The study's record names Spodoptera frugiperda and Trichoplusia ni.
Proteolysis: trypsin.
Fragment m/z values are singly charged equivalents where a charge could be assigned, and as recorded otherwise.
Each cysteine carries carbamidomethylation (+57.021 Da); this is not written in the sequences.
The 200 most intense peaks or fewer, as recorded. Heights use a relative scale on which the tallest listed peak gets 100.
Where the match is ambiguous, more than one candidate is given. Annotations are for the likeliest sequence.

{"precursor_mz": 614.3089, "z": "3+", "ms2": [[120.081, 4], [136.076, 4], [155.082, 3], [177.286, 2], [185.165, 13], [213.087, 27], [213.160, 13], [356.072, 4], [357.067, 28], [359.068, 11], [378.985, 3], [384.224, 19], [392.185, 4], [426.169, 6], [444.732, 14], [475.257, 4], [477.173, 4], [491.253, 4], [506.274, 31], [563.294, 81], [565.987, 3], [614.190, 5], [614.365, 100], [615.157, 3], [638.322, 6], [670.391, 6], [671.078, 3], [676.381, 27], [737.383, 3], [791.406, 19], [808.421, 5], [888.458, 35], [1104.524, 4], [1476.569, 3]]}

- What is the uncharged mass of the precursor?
  The value is 1839.905 Da, the product of (m/z − 1.00728) and 3.

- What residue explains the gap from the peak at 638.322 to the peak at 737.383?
  The step is 99.061; valine (V) has residue mass 99.068 and matches it.

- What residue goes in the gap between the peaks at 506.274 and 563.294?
  Observed 57.020, residue mass 57.021, matched to glycine (G).

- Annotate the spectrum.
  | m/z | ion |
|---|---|
| 506.274 | y4 |
| 563.294 | y5 |
| 676.381 | y6 |
| 791.406 | y7 |
| 888.458 | y8 |
| 444.732 | y8^2 |
| 1104.524 | y10 |
| 213.160 | b2 |
| 491.253 | b4 |
| 638.322 | b5 |
| 737.383 | b6 |
| 185.165 | a2 |
| 155.082 | int(GP) |
| 213.087 | int(DP) |
| 392.185 | int(LYD) |
| 426.169 | int(YDF) |
| 120.081 | immonium F |
| 136.076 | immonium Y |

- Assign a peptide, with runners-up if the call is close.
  {"VLYDFVTDPDIGPYAR": "very high"}